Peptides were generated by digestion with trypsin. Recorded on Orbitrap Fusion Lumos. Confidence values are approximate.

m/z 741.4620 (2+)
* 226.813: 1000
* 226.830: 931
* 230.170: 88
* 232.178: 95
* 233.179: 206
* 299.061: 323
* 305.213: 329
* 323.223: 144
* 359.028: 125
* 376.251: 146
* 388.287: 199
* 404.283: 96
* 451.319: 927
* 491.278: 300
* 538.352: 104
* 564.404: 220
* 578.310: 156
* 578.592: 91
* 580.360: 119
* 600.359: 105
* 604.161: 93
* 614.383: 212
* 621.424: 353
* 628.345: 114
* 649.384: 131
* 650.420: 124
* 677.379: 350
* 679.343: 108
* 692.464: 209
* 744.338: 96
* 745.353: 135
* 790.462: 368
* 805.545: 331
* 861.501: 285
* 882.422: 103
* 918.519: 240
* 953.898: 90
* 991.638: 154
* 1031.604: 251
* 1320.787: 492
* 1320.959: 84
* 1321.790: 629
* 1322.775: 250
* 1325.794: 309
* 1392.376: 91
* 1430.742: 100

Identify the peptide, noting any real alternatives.
[TMTpro]-ADSVLAGLK[TMTpro] 0.99

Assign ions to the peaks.
tag ion	305.213
b1	376.251
y1	451.319
b2	491.278
y2	564.404
b3	578.310
y3	621.424
a4	649.384
b4	677.379
y4	692.464
b5	790.462
y5	805.545
b6	861.501
b7	918.519
y7	991.638
b8	1031.604